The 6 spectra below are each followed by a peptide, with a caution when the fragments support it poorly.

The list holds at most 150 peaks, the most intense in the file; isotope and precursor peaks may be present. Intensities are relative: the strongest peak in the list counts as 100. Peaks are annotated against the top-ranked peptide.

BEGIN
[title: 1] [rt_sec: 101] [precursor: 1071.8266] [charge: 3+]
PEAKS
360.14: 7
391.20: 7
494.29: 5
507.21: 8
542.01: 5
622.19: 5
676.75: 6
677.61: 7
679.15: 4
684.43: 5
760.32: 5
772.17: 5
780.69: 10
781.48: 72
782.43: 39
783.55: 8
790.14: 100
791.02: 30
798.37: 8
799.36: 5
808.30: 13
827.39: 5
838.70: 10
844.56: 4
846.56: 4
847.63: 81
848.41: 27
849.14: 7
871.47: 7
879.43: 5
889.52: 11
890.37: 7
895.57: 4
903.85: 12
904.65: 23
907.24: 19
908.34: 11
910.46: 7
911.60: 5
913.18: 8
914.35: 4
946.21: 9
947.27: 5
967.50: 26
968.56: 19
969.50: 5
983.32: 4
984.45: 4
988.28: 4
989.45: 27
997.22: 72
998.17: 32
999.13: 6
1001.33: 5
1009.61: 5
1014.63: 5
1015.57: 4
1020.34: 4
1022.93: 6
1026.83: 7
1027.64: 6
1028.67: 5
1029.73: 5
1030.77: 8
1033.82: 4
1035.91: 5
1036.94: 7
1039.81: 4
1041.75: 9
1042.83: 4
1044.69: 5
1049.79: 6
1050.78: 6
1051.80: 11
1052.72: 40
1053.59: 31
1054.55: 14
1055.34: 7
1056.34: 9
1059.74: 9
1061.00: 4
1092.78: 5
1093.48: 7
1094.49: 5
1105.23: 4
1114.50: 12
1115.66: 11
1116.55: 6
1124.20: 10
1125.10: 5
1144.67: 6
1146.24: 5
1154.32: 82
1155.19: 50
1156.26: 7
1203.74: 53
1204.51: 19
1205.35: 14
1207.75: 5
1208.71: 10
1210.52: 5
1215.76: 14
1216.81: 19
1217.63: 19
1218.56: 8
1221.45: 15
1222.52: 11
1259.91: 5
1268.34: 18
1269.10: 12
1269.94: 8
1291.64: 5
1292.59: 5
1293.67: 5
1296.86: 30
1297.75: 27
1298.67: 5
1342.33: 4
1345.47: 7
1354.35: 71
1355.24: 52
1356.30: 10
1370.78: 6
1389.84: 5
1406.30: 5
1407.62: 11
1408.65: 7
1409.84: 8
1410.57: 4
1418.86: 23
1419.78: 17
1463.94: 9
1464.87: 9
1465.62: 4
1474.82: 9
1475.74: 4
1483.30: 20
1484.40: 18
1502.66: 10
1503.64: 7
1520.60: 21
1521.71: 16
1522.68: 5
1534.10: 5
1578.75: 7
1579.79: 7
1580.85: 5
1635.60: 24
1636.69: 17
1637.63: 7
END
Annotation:
y6 684.43
y7 781.48
y8 910.46
y9 967.50
y10 1114.50
y11 1215.76
y14 1578.75
y14^2 790.14
y15^2 847.63
y16^2 903.85
y17^2 997.22
y18^2 1061.00
y19^2 1154.32
y20^2 1203.74
y21^2 1268.34
y22^2 1296.86
y23^2 1354.35
y24^2 1418.86
y24^3 946.21
y25^2 1483.30
y25^3 989.45
b4 507.21
b5 622.19
b6 679.15
b7 808.30
b8 907.24
b9 1093.48
b10 1221.45
b11 1407.62
b12 1520.60
b13 1635.60
b18^2 1124.20
b20^2 1216.81
b25^2 1463.94
b3-18 360.14
b12-18 1502.66
y7+i 782.43
b8+i 908.34
y8+i 911.60
y9+i 968.56
b9+i 1094.49
y10+i 1115.66
b10+i 1222.52
b11+i 1408.65
b12+i 1521.71
y14+i 1579.79
b13+i 1636.69
Top hit: FTEEN[+0.9840]GEVWQWIDPEHTFGEPPIADLR
Estimated confidence: 50%
Alternatives: FTEEN[+0.9840]GEVWQWIDPEHTFGEPPLADLR, probability 50%
These differ only by I and L, which have the same mass.

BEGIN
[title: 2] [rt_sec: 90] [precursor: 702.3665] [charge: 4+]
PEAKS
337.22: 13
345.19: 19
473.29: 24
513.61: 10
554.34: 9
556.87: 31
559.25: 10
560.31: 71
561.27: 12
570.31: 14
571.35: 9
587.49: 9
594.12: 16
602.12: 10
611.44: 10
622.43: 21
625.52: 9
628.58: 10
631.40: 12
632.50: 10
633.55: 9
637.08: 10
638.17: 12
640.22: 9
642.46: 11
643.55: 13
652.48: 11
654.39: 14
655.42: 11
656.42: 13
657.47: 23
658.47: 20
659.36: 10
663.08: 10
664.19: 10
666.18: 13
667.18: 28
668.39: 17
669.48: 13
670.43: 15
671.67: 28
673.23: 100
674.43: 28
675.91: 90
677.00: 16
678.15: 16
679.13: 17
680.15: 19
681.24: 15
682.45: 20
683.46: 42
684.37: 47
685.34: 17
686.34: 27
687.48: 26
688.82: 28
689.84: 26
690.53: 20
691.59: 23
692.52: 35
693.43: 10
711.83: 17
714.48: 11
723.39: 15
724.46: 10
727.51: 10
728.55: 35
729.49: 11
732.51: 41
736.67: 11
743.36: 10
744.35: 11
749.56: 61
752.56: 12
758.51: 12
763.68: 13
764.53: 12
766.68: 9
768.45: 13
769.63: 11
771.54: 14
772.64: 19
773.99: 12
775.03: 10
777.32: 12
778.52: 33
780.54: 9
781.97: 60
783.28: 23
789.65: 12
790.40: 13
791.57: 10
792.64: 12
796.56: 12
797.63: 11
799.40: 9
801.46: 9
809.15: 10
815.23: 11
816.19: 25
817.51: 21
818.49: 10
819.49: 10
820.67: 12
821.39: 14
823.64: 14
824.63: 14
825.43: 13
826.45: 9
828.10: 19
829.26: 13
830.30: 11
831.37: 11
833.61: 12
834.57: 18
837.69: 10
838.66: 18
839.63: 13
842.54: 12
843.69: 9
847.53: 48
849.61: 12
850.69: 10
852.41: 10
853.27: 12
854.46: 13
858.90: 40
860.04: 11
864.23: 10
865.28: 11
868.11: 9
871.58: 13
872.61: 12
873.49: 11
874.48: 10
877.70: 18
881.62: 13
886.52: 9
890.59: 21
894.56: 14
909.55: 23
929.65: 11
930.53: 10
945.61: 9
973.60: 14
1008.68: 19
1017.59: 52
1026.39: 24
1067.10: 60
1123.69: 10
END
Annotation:
y3 345.19
y4 473.29
y5 560.31
y6 673.23
y11^2 556.87
y14^2 728.55
b9 1026.39
b12^2 675.91
b13^2 732.51
b14^2 781.97
b15^2 847.53
b19^2 1017.59
b20^2 1067.10
b21^2 or b10 1123.69
y5+i 561.27
y6+i 674.43
Top hit: DDVRPLNTDPNILVMPADGVISQLGR at M+1
Estimated confidence: 70%
Alternatives: DEVRPLNTDPNVLVMPADGVISQLGR at M+1, probability 15%
Different peptides fit this precursor.

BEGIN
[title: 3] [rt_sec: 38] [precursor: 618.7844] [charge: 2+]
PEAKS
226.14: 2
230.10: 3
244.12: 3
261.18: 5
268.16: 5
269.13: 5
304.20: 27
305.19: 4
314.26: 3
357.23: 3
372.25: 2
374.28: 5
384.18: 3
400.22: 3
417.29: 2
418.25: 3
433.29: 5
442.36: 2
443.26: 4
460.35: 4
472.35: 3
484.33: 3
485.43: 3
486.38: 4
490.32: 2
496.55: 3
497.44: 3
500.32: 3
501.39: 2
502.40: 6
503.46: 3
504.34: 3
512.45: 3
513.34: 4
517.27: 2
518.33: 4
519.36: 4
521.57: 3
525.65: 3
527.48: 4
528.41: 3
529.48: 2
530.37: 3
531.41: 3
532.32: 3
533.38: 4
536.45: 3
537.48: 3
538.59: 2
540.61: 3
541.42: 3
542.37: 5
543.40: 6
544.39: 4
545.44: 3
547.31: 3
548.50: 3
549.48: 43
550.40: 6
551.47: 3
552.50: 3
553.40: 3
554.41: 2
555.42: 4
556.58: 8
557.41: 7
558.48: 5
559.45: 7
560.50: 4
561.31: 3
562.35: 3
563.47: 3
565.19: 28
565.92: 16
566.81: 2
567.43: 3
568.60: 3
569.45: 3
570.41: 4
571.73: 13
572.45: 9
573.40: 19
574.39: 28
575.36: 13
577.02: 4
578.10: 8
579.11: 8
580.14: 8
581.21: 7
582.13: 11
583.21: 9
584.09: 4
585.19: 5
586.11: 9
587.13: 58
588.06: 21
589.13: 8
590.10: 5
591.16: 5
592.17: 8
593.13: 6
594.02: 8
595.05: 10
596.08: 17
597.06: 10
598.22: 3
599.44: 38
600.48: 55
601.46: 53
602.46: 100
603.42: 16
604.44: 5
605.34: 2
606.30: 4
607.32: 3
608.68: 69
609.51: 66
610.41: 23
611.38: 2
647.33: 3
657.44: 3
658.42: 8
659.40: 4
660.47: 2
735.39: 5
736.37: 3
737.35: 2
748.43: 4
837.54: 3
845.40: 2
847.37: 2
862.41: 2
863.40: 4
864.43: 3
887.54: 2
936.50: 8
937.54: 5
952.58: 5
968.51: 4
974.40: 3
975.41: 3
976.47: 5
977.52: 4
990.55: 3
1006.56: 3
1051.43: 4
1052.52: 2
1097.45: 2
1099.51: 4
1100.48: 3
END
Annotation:
y2 261.18
y3 374.28
y4 502.40
y6 658.42
y8 936.50
y9 1099.51
b4 579.11
b7 863.40
b8 976.47
y6+i 659.40
y8+i 937.54
b8+i 977.52
y9+i 1100.48
Top hit: HM[+31.9898]DYGVQINK
Estimated confidence: 85%
Alternatives: none close

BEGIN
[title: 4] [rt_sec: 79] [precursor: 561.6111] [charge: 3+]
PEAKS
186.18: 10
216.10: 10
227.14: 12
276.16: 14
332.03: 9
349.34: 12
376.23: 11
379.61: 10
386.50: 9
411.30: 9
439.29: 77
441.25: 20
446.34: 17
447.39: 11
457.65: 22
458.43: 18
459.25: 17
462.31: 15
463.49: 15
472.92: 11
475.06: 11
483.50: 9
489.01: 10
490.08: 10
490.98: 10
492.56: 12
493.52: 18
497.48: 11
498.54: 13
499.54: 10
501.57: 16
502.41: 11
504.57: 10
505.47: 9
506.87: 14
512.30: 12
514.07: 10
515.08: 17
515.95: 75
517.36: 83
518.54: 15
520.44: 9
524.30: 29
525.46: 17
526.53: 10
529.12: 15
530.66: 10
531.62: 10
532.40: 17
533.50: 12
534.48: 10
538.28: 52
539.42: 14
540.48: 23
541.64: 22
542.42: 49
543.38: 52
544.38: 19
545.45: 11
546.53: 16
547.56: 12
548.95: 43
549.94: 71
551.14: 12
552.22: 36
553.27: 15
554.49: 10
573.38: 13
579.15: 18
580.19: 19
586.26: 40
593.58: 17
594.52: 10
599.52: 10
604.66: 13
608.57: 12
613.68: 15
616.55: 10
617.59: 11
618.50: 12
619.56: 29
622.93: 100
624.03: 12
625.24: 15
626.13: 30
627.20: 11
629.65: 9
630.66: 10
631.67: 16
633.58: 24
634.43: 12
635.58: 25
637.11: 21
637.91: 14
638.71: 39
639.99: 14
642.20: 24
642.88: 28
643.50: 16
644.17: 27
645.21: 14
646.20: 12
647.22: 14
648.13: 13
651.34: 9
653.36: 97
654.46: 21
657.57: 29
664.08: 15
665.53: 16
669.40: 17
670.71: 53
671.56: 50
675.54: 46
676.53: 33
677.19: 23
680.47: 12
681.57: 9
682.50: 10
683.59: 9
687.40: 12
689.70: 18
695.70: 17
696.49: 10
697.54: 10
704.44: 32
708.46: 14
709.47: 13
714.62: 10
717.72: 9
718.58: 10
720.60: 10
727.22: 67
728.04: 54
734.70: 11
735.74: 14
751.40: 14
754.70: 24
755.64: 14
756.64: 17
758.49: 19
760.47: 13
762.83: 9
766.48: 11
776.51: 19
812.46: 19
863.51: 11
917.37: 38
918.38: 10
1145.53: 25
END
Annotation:
y2 276.16
y3 439.29
y4 538.28
y5 653.36
y6 766.48
y7^2 441.25
b3 376.23
b5 586.26
b6 687.40
b8 917.37
b9^2 515.95
b10 1145.53
b10^2 573.38
b11^2 622.93
b12^2 704.44
y4+i 539.42
b8+i 918.38
Top hit: [+42.0106]-LGYPITDDLDVYTR
Estimated confidence: 80%
Alternatives: none close

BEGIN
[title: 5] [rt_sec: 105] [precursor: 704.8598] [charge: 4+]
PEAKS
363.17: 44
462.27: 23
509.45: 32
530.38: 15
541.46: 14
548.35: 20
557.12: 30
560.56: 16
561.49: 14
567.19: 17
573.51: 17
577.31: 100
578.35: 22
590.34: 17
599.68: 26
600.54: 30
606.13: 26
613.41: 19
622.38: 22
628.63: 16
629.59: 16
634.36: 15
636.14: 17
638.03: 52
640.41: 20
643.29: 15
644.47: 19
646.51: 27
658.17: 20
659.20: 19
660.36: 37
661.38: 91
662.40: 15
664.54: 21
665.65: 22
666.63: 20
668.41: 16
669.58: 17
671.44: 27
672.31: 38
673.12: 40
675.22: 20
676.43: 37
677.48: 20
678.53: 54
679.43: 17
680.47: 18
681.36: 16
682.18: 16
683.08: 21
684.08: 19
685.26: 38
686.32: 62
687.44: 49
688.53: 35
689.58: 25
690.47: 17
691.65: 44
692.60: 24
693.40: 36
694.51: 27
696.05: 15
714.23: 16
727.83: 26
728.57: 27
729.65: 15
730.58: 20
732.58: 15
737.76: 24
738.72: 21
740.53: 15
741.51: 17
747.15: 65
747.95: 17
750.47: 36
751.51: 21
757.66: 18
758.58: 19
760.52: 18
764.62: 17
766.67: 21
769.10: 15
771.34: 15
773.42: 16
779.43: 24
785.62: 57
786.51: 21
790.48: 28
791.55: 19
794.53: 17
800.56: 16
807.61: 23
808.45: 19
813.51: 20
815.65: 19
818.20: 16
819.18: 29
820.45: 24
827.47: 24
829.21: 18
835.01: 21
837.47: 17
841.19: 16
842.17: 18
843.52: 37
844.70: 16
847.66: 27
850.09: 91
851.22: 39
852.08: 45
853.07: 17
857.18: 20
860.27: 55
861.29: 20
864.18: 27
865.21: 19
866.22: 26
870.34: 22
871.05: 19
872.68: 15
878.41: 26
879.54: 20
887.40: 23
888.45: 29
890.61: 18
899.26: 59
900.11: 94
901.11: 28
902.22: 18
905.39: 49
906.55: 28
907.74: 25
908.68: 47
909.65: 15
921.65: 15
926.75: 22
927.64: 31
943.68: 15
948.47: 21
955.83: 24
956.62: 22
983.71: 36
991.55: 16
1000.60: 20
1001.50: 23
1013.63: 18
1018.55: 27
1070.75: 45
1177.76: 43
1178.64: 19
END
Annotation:
y3 363.17
y4 462.27
y5 577.31
y6 676.43
y7 790.48
y8 905.39
y9 1018.55
b13^2 678.53
b15^2 785.62
b16^2 850.09
b17^2 899.26
b19^2 1013.63
b20^2 1070.75
b22^2 1177.76
y5+i 578.35
y6+i 677.48
y8+i 906.55
Top hit: LAGINASHLSDYLVDEVLDNVDVSTR at M+1
Estimated confidence: 90%
Alternatives: LAGIN[+0.9840]ASHLSDYLVDEVLDNVDVSTR, probability 5%
Either deamidation, or the instrument picked a heavier isotope.

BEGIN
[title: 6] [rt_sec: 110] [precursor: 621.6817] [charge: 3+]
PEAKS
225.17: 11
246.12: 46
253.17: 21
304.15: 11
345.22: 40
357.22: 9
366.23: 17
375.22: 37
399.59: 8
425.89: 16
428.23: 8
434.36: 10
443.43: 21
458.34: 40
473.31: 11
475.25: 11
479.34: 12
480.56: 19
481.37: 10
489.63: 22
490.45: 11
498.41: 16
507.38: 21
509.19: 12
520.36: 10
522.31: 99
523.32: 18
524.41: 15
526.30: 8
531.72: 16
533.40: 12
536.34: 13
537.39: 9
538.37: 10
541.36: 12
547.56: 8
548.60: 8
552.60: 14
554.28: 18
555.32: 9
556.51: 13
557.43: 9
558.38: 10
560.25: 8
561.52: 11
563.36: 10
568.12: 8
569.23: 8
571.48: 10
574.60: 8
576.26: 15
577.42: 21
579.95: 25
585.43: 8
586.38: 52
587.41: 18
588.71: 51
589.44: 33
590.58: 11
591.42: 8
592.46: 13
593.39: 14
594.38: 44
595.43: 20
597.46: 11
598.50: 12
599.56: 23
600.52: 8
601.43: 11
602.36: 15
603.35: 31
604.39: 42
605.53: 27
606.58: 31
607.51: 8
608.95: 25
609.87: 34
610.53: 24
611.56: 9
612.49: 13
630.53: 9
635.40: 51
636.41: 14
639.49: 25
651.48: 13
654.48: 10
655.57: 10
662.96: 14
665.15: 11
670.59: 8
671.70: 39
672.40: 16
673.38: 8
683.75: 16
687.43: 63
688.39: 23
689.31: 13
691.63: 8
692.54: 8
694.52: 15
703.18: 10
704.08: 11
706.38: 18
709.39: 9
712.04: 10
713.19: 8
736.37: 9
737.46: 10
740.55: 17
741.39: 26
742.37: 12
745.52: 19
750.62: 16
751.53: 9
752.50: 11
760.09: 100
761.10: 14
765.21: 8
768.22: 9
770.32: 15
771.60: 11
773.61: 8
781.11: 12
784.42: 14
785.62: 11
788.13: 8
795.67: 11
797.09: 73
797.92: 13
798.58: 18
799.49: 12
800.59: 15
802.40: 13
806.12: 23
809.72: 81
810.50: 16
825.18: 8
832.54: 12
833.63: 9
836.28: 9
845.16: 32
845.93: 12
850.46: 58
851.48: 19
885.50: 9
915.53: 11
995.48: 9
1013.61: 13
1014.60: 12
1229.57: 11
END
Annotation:
y2 246.12
y3 345.22
y4 458.34
y5 586.38
y6 687.43
y7 850.46
y9^2 533.40
y11^2 635.40
y14^2 806.12
b2 253.17
b3 366.23
b4 479.34
b5 594.38
b6 741.39
b8 885.50
b8^2 443.43
b9 1013.61
b9^2 507.38
b10^2 588.71
b11^2 639.49
b13^2 760.09
b14^2 809.72
b15^2 845.16
y5-17 569.23
a2 225.17
y5+i 587.41
b5+i 595.43
y6+i 688.39
b6+i 742.37
y7+i 851.48
Top hit: [+26.0157]-ILILDFGSQYTQLVAR
Estimated confidence: 70%
Alternatives: none close

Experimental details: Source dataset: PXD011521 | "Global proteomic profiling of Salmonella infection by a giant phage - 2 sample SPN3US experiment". Cells pelleted and boiled in SDS buffer; SDS-PAGE with six gel slices per lane; TCEP reduction, iodoacetamide alkylation, trypsin digestion; label-free HPLC-ESI-MS/MS on an LTQ Orbitrap Velos Pro. Proteins were cut into peptides with trypsin. Instrument: LTQ Orbitrap Velos. Low-resolution MS/MS; allow 0.5 m/z on fragment masses.